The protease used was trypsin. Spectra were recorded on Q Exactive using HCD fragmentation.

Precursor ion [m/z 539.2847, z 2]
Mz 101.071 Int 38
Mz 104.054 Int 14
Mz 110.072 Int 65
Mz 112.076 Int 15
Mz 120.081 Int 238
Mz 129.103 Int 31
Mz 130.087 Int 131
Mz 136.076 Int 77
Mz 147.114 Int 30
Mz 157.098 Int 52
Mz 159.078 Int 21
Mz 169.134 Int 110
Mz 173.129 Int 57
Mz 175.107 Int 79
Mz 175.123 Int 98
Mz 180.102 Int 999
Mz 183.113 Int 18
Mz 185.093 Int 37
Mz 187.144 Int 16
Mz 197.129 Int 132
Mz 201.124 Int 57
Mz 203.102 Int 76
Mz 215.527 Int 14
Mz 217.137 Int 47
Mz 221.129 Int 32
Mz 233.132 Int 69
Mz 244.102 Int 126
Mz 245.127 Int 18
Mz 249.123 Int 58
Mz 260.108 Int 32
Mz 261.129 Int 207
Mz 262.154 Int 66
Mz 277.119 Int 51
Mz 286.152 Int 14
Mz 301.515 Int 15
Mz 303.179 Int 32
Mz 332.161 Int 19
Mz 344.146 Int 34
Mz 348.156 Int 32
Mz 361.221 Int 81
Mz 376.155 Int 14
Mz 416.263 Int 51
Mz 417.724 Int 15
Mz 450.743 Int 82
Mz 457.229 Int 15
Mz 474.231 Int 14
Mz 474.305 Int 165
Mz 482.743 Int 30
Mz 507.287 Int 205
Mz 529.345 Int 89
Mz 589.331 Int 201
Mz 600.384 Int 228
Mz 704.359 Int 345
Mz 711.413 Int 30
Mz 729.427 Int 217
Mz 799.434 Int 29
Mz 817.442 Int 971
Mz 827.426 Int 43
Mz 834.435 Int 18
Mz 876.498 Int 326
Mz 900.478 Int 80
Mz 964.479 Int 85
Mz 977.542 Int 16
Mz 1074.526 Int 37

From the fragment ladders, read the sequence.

Precursor m/z = 539.2847, charge = 2+, neutral mass = 1076.555 Da.

y-ion ladder, read starting at the C-terminus, from H2O plus a proton (19.018):
y2 262.154: +243.136 = perhaps D + K, or R + S (order unknown)
y3 361.221: +99.067 = V
y4 474.305: +113.084 = L/I
y5 589.331: +115.026 = D
y6 704.359: +115.028 = D
y7 817.442: +113.083 = L/I
y8 964.479: +147.037 = M(+15.99)
Spacing between the final y ion and MH+: 113.08 = L/I

So far the sequence reads LM[Oxidation]LDDLV<gap 243.136>, with masses in place of the unread parts. I and L are not distinguished.

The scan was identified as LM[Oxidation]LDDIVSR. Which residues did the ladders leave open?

243.136 = SR (calculated 243.133)
Peptide mass: 1076.554 Da (calculated).

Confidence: confident
Matched peaks: y7 = 817.44, y6 = 704.36, b2 = 261.13, prec-CH4SO(2+) = 507.29, y5 = 589.33, y4 = 474.31, b2-CH4SO = 197.13, y8 = 964.48, y8-CH4SO(2+) = 450.74, y3 = 361.22, y8-CH4SO = 900.48, a2 = 233.13, y2 = 262.15, internal-LDD = 344.15, y8(2+) = 482.74, y7-H2O = 799.43, y2-NH3 = 245.13, internal-LDDI = 457.23, immonium M = 104.05, internal-M[Oxidation]LD = 376.16, y8-NH3(2+) = 474.23
Looks chimeric with: TTFEALIQR [z=2] - b2 = 203.10, y2 = 303.18, y3 = 416.26, y4 = 529.35, y5 = 600.38, y6 = 729.43, y7 = 876.50, y8 = 977.54